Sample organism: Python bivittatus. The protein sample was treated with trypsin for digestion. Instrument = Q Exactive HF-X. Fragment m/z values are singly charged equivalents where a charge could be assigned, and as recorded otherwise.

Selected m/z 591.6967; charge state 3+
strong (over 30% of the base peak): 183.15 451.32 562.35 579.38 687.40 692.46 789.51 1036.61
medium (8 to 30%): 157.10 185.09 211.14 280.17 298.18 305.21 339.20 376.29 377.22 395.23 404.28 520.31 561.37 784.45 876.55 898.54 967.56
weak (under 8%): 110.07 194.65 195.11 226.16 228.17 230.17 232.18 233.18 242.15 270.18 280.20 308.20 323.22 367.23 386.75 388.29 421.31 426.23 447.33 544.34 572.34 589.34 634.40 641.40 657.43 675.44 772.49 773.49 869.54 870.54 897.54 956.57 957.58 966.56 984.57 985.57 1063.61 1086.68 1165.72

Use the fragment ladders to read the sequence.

At charge 3+, a precursor m/z of 591.6967 gives a neutral mass of 1772.068 Da.

y ladder (C-terminus first), start = water + proton (19.018):
y1 451.32: +432.30 = K(+304.21)
y2 579.38: +128.06 = Q
y3 692.46: +113.08 = L/I
y4 789.51: +97.05 = P
y5 876.55: +87.04 = S
y7 1086.68: +210.13 = a gap consistent with L/I + P
Last y ion to MH+: 686.40 = a stretch of undetermined residues

b ions read from the N-terminal end; the starting point is a proton (1.007):
b1 404.28: +403.27 = V with the terminal +304.21
b(n) 687.40: +283.12 = a gap consistent with P + W
b(n) 784.45: +97.05 = P
b(n) 897.54: +113.09 = L/I
b(n) 984.57: +87.03 = S

These singly charged ions give only part of the sequence: [TMTpro]-V[283.12 Da]PLSPLQK[TMTpro]. Mass does not tell L from I, so L stands for either.

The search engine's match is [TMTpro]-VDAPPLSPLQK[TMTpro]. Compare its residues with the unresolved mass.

283.12 Da is DAP, whose residues add up to 283.117.
Calculated mass 1772.069 Da; observed 1772.068 Da.

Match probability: 0.99
Peak identities:
y1 451.32
y1^2+ 226.16
y2 579.38
y3 692.46
y4 789.51
y5 876.55
y7 1086.68
b1 404.28
b4 687.40
b5 784.45
b6 897.54
b7 984.57
y2-18 561.37
y3-17 675.44
y4-17 772.49
y4-17^2+ 386.75
y8-18 1165.72
b3-18 572.34
b7-18 966.56
b8-18 1063.61
a1 376.29
a3 562.35
a6 869.54
a7 956.57
internal SP-28 157.10
internal PL-28 183.15
internal SP 185.09
internal PP 195.11
internal PL 211.14
internal LQ 242.15
internal PLS-18 280.17
internal PLS 298.18
internal PPL 308.20
internal PLQ 339.20
internal PPLS 395.23
internal SPLQ 426.23
whole tag 305.21
b7 M+1 985.57